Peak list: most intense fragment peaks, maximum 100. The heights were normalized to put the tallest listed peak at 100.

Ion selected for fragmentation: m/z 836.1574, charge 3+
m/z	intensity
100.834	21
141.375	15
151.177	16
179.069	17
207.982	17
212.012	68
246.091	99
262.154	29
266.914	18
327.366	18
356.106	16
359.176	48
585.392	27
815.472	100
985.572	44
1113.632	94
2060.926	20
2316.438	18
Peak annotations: {"y8": 815.472, "b2": 246.091, "y12": 1113.632, "b3": 359.176, "y10": 985.572, "y2": 262.154}
Best match: MNLIAAAIAIGLGALGAGIGNGLIVSR (prob. 0.60); something unlisted (prob. 0.40)
Observed mass: 2505.450 Da

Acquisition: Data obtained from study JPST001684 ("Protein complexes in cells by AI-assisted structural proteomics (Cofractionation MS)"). The sample was sourced from Bacillus subtilis subsp. subtilis str. 168. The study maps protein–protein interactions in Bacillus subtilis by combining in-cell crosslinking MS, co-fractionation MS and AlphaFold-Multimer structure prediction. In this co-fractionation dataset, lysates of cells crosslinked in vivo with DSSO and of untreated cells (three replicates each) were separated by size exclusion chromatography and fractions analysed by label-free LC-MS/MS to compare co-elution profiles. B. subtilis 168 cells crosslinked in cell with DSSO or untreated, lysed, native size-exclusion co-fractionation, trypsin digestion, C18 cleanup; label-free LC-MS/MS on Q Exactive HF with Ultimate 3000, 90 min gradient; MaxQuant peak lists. Protease used: trypsin.